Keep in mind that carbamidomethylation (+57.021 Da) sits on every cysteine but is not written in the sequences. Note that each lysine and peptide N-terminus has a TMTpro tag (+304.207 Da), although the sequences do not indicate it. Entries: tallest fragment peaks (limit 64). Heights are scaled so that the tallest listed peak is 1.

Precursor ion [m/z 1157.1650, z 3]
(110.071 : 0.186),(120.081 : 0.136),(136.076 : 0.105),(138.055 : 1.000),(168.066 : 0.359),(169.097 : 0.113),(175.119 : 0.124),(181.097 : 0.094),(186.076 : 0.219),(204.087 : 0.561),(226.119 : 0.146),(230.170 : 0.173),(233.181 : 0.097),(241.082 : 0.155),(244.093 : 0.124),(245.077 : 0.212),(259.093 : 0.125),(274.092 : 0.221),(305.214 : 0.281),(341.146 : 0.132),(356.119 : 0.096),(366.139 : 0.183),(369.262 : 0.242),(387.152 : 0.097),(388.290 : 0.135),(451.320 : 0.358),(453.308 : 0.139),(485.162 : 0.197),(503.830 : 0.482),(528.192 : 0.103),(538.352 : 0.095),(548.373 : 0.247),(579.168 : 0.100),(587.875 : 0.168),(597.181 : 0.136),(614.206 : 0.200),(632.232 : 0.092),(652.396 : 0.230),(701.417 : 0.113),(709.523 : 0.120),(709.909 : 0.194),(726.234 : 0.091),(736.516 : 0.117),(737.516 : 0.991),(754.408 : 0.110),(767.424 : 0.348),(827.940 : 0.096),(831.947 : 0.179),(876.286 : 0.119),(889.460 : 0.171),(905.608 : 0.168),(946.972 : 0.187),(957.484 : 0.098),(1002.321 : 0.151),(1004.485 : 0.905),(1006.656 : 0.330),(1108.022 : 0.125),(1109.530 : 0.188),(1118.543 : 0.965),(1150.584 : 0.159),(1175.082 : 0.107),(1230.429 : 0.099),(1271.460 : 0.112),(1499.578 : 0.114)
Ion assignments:
737.516	b1 +K
369.262	b1(2+)
905.608	b3 +PA
453.308	b3(2+)
1006.656	b4 +T
503.830	b4(2+)
587.875	b6(2+) +PA
652.396	b7(2+) +E
709.909	b8(2+) +D
767.424	b9(2+) +D
831.947	b10(2+) +E
889.460	b11(2+) +D
946.972	b12(2+) +D
1004.485	b13(2+) +D
1118.543	b15(2+) +ID
1175.082	b16(2+) +L
245.077	y2-18
876.286	y8-98
1109.530	b15-18(2+)
709.523	a1
169.097	int PA
241.082	int EE-18
244.093	int NE
259.093	int EE
528.192	int PAEDD
120.081	F immonium
305.214	whole tag
Likeliest peptide: KPATPAEDDEDDDIDLFGS(ph)DNEEED
Reliability: near certain, 99%
Close rivals: none in contention
Precursor error: -0.5 ppm; Matched intensity: 53%; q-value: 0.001; Species: Homo sapiens; Neutral mass: 3468.473 Da; Specificity: one end was not made by the enzyme; Order not fixed by the main ion series: P2-A3, P5-A6, I14-D15, F17-D25

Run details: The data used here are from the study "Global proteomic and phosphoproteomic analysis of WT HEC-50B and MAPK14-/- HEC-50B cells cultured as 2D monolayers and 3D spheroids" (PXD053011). Sample source (organism): Homo sapiens. Sample conditions: strain: HEC-50B; material: cells; time: 12 days culture; extract: phosphopeptides (Fe-NTA enrichment); mixed conditions: wild type and MAPK14 knockout, 2D monolayer and 3D spheroid; fraction: 2. The protease here was trypsin. The spectra come from Orbitrap Exploris 480, and fragmentation was by HCD.